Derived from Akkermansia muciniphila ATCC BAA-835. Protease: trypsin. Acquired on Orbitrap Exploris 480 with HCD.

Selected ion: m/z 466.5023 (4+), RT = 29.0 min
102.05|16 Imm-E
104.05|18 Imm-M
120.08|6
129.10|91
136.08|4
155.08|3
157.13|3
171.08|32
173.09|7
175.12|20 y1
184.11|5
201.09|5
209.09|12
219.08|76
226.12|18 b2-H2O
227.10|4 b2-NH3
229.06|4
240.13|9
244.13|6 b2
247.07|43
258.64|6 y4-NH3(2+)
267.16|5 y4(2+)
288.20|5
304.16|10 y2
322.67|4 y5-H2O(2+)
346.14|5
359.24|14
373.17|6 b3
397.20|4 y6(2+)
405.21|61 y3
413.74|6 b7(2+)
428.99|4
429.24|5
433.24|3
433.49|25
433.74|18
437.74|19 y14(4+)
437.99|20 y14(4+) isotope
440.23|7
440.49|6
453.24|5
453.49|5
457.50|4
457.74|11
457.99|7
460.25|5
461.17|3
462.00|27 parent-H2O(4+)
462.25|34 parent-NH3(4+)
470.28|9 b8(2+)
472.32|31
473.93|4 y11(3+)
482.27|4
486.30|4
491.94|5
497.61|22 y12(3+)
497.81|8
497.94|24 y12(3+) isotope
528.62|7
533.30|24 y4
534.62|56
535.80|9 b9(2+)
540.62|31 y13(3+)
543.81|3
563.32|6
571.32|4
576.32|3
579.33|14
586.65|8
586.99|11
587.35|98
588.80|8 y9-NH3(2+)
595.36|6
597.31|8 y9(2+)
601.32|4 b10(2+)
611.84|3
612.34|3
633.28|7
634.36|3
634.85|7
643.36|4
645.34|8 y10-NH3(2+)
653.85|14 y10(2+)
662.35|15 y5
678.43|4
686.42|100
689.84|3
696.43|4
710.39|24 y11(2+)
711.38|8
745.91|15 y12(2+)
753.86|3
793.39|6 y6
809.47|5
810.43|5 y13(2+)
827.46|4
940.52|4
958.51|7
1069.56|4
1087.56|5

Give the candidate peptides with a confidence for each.
DKEALIRLMMEKTER
Chance of being right: 99%